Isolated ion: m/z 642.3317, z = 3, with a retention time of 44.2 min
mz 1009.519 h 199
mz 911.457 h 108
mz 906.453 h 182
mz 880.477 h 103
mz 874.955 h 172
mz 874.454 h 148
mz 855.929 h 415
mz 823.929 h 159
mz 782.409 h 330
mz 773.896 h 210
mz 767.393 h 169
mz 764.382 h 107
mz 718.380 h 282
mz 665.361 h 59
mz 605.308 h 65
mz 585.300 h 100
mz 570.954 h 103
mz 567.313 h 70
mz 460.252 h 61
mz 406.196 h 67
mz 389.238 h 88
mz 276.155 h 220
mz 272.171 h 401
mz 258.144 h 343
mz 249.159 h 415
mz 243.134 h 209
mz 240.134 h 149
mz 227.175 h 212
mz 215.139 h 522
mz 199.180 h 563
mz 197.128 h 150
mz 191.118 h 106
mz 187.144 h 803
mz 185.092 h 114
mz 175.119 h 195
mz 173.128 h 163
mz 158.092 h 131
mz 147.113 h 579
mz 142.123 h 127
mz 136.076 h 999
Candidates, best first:
  ITM(+15.99)QNLNDRLASYLEK 65%
  LTM(+15.99)QNLNDRLASYLEK 25%
Mass alone cannot separate the I and L versions.
Precursor neutral mass: 1923.973 Da
Peak labels (first sequence):
| m/z | ion |
|---|---|
| 136.08 | imm. Y |
| 147.11 | y1 |
| 187.14 | a2 |
| 197.13 | b2-H2O |
| 215.14 | b2 |
| 243.13 | internal LE |
| 258.14 | y2-H2O |
| 276.16 | y2 |
| 389.24 | y3 |
| 406.20 | internal YLE |
| 570.95 | y14 3+ |
| 718.38 | y12 2+ |
| 773.90 | y13-NH3 2+ |
| 782.41 | y13 2+ |
| 823.93 | y14-CH4SO 2+ |
| 855.93 | y14 2+ |
| 874.45 | y15-CH4SO 2+ |
| 874.96 | y15-CH4SO 2+ isotope |
| 906.45 | y15 2+ |

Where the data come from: The protein sample was treated with trypsin for digestion. Mass spectrometer: Q Exactive HF.